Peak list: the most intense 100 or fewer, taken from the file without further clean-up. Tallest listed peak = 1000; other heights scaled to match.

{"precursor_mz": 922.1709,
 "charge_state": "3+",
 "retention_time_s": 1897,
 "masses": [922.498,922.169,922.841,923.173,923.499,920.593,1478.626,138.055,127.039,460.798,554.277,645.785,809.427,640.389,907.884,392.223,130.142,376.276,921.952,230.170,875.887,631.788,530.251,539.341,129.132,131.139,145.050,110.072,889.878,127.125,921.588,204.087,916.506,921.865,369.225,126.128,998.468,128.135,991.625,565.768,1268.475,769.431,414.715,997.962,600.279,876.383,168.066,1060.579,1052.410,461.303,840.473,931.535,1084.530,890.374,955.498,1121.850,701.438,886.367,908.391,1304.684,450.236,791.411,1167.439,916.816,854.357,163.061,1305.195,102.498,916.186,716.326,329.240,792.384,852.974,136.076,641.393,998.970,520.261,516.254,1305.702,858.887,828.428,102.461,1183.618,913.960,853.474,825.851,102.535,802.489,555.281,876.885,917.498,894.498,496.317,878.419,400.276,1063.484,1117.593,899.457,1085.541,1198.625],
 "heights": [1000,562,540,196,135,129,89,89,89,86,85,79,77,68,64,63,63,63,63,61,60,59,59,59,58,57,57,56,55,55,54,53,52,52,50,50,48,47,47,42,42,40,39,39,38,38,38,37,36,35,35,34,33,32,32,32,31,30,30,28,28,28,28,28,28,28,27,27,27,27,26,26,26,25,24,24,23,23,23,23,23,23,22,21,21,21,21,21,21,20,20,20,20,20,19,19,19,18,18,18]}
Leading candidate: [TMT6plex]-VASTLTEEGGGGGGGGGTVAPPK[TMT6plex]PPR
Probability: 99%
Molecular formula: C113[13C]8H200N32[15N]2O39; Theoretical neutral mass: 2763.4921 Da; Explained intensity: 51%; Bonds covered: 10 of 25; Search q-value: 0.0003; Measured neutral mass: 2763.491 Da; Residues the ladder does not order: S3-L5, G10-V19, P21-K23, P24-R26
Peaks accounted for: 126.128 reporter ion, 127.125 reporter ion, 128.135 reporter ion, 129.132 reporter ion, 130.142 reporter ion, 131.139 reporter ion, 230.170 tag ion, 329.240 b1, 369.225 y3, 400.276 b2, 460.798 y6 2+, 461.303 y6 2+ iso1, 496.317 y7 2+, 701.438 b5, 802.489 b6, 852.974 y18 2+, 853.474 y18 2+ iso1, 916.506 precursor-NH3 3+, 922.169 precursor 3+, 922.498 precursor 3+ iso1, 922.841 precursor 3+ iso2, 923.173 precursor 3+ iso3, 931.535 b7, 991.625 y7, 1060.579 b8, 1117.593 b9, 1198.625 b23 2+

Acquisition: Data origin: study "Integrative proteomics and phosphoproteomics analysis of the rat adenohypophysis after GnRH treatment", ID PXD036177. Sample: Rattus norvegicus. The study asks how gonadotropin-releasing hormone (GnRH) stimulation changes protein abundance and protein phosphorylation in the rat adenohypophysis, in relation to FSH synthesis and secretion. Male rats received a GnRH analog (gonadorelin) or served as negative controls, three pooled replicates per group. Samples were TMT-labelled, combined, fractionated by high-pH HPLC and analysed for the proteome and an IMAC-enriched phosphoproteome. Conditions of this sample: material: adenohypophysis; multiplexed conditions: negative control and GnRH (gonadorelin) treated. Protein cleavage by trypsin. Instrument: Q Exactive HF (fragmentation by HCD).